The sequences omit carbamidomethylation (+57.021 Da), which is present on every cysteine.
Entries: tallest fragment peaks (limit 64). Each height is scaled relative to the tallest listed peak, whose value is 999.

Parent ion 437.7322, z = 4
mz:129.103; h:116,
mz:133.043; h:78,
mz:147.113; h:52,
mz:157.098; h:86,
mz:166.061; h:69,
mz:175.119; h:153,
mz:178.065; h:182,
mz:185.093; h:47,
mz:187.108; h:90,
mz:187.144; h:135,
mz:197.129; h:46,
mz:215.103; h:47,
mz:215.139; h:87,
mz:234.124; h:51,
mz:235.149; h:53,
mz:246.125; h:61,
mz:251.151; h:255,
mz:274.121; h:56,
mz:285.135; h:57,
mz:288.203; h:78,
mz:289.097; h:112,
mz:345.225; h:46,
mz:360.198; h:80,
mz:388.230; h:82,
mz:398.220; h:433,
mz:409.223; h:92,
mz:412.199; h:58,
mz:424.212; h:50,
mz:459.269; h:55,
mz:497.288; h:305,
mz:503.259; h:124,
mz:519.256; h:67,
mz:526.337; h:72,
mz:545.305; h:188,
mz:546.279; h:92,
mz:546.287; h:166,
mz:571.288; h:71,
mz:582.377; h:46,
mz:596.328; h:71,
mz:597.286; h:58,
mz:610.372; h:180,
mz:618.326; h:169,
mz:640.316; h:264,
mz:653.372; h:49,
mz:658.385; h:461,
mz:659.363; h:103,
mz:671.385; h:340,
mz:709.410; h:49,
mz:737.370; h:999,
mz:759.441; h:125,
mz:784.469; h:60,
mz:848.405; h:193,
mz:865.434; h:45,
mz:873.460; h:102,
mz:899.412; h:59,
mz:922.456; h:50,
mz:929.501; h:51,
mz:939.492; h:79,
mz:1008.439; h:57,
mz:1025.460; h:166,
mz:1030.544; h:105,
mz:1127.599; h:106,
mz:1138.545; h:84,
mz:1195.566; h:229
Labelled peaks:
m/z 175.119: y1 +R
m/z 388.230: y3 +NV
m/z 503.259: y4 +D
m/z 640.316: y5 +H
m/z 737.370: y6 +P
m/z 865.434: y7 +Q
m/z 1025.460: y8 +C
m/z 1138.545: y9 +L
m/z 251.151: b2 +IH
m/z 398.220: b3 +F
m/z 497.288: b4 +V
m/z 610.372: b5 +L
m/z 848.405: y7-NH3
m/z 424.212: y7-H2O++
m/z 1008.439: y8-NH3
m/z 546.287: b9-NH3++
m/z 582.377: a5
m/z 274.121: internal LC
m/z 285.135: internal HF
m/z 289.097: internal CQ
m/z 133.043: C(cam) immonium
Proposed sequence: IHFVLLCQPHDNVR (99%)
PTMs: only the fixed ones
Calculated monoisotopic mass: 1746.8988 Da
Error: +0.5 ppm
Matched intensity: 48%
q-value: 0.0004
Species: Enterobacter cloacae
Stretches of unproven order: I1-H2, N12-V13

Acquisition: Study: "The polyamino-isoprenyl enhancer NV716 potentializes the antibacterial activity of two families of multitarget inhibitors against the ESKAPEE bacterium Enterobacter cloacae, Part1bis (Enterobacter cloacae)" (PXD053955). The specimen is from Enterobacter cloacae. Sample details: strain: ATCC 23355; material: cell lysate; extract: streptavidin enrichment of click-labelled proteins. Peptides were generated by digestion with trypsin. Run on Q Exactive Plus. Fragments with a clear isotope pattern were recalculated as singly charged ions.